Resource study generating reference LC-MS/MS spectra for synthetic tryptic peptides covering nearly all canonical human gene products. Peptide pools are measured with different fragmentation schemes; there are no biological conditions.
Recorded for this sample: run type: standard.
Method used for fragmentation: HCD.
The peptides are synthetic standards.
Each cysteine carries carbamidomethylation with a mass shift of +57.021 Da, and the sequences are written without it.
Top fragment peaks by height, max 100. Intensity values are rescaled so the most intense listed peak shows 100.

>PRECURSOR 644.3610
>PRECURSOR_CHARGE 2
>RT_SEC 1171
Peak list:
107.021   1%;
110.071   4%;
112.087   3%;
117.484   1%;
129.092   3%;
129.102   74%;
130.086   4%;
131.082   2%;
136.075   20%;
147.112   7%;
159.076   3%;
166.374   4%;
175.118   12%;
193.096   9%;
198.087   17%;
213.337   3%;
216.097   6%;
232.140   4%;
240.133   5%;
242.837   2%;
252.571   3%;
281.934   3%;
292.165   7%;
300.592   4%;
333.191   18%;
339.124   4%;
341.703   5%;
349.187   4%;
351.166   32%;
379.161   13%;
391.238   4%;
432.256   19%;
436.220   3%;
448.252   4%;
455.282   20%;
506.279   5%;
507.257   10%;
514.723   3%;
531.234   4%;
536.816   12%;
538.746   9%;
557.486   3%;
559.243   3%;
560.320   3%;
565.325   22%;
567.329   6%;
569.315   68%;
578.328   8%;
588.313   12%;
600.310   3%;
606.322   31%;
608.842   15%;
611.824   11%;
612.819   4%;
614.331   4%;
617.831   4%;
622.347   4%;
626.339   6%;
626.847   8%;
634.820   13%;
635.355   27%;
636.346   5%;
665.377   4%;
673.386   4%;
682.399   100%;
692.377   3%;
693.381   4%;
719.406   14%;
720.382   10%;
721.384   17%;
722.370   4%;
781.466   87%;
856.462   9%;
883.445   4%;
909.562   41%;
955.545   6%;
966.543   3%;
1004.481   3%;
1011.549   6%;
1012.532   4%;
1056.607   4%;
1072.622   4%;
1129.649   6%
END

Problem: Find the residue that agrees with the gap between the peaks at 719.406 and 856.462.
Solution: The spacing of 137.056 matches histidine (H), whose residue mass is 137.059.

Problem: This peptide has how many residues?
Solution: Residue count: 12.

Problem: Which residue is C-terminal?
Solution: That is arginine (R).

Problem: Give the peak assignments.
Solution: 175.118 = y1 +R; 232.140 = y2 +G; 333.191 = y3 +T; 432.256 = y4 +V; 569.315 = y5 +H; 682.399 = y6 +I; 341.703 = y6²⁺; 781.466 = y7 +V; 391.238 = y7²⁺; 909.562 = y8 +K; 455.282 = y8²⁺; 1072.622 = y9 +Y; 536.816 = y9²⁺; 1129.649 = y10 +G; 565.325 = y10²⁺; 608.842 = y11²⁺ +S; 159.076 = b2 +AS; 216.097 = b3 +G; 379.161 = b4 +Y; 507.257 = b5 +K; 606.322 = b6 +V; 719.406 = b7 +I; 856.462 = b8 +H; 955.545 = b9 +V; 665.377 = y6-NH3; 198.087 = b3-H2O; 588.313 = b6-H2O; 131.082 = a2; 351.166 = a4; 578.328 = a6; 635.355 = precursor-H2O²⁺; 292.165 = YK internal; 349.187 = GYK internal; 436.220 = SGYK internal; 448.252 = GYKV internal; 110.071 = imm H; 112.087 = imm R-NH3; 136.075 = imm Y

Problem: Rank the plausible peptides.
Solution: ASGYKVIHVTGR [0.99]